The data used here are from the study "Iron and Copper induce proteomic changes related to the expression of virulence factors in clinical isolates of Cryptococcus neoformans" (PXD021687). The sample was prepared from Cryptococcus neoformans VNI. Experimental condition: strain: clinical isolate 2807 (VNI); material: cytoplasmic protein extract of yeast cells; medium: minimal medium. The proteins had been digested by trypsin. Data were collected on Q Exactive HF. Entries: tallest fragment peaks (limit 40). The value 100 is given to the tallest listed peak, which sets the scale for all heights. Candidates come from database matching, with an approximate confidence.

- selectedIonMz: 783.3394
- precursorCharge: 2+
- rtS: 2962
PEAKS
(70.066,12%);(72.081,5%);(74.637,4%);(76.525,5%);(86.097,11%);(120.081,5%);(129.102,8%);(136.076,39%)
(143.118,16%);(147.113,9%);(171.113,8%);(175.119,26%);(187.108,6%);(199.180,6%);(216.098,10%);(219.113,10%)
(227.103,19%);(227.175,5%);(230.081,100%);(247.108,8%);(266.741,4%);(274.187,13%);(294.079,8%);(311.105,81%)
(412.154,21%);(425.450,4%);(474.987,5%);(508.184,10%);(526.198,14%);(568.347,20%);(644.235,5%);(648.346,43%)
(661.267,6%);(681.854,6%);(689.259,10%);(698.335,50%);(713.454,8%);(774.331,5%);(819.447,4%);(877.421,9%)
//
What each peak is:
175.12	y1 +R
274.19	y2 +V
648.35	y5 +PNY
877.42	y8 +GGD
311.11	b2 +YM[+15.9949]
412.15	b3 +T
526.20	b4 +N
689.26	b5 +Y
247.11	b2-CH4SO
508.18	b4-H2O
661.27	a5
774.33	precursor-H2O(2+)
216.10	internal TN
70.07	imm. P
72.08	imm. V
136.08	imm. Y
Suggested sequence: YM[+15.9949]TNYGGDPNYVR (99%)
Formula: C68H96N18O23S
Calculated mass: 1564.6616 Da
Explained intensity: 49%
Bonds covered: 7 of 12
Taxon: Cryptococcus neoformans
Observed mass: 1564.664 Da